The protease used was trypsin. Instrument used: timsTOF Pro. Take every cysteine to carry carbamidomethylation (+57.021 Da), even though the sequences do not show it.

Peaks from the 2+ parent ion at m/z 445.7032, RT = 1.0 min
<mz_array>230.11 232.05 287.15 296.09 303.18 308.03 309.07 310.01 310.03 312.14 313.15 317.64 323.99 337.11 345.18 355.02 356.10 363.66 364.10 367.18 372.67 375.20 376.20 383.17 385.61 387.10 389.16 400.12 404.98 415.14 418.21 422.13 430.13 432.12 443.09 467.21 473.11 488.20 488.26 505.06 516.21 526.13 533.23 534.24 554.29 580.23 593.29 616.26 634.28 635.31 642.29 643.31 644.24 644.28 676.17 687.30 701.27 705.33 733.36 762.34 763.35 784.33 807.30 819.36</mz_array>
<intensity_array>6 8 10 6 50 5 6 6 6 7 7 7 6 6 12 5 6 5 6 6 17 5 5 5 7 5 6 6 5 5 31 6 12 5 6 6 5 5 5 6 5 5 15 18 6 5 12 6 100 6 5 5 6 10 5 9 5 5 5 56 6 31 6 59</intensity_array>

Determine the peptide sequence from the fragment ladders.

For precursor m/z 445.7032 and charge 2+: neutral mass 889.392 Da.

y series, C-terminal end first, starting from the mass of water plus a proton (19.018):
y2 303.18: +284.16 = a gap (could be Q + R, in either order)
y3 418.21: +115.03 = D
y4 533.23: +115.02 = D
y5 634.28: +101.05 = T
y6 705.33: +71.05 = A
y7 762.34: +57.01 = G
y8 819.36: +57.02 = G
Subtracting the last y ion from MH+: 71.04 = A

That gives AGGATDD<284.16>; these steps do not settle the rest.

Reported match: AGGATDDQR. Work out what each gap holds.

284.16 = QR (calculated 284.160)
Total: 889.389 Da calculated, 889.392 Da from the precursor.

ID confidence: near certain, 99%
Peak identities: y2 = 303.18 | y3 = 418.21 | y4 = 533.23 | y5 = 634.28 | y5++ = 317.64 | y6 = 705.33 | y7 = 762.34 | y8 = 819.36 | y4-NH3 = 516.21 | y5-H2O = 616.26 | y6-H2O = 687.30 | y7-H2O++ = 372.67